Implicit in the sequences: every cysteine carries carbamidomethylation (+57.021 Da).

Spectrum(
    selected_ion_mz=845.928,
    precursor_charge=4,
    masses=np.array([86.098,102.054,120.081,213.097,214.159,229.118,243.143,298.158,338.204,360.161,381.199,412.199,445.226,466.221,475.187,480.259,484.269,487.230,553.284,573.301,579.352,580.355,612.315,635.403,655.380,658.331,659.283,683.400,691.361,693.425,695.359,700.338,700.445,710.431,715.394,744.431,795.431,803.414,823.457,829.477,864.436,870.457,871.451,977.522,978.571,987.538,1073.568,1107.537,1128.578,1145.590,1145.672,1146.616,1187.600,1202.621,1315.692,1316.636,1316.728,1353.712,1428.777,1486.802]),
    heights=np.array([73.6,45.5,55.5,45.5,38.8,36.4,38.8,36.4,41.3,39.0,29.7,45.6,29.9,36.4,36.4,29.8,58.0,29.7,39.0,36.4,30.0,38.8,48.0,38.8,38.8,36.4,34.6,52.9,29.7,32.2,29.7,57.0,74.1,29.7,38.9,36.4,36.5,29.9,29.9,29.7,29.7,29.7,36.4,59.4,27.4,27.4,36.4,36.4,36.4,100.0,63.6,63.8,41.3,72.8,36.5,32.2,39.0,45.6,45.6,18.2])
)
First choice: QILEILNSTGVEYETFDILEDEEVRQGLK - 90%
Formula: C149H238N36O53; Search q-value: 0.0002; From protein: Glutaredoxin-3 (GLRX3, O76003); Protein's organism: Homo sapiens; Measured neutral mass: 3379.683 Da; Residues whose order the peaks leave open: Q1-E4, N7-D17, D21-E22, V24-K29
Fragment ions: y6 (700.445); y7 (829.477); y9 (1073.568); y10 (1202.621); y11 (1315.692); y12 (1428.777); b4 (484.269); b6 (710.431); b3-NH3 (338.204); b5-H2O (579.352); b6-NH3 (693.425); a2 (214.159); imm L/I (86.098); imm E (102.054); imm F (120.081)

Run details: Sample species: Homo sapiens. The enzyme used for digestion was trypsin. Measured on TripleTOF 5600.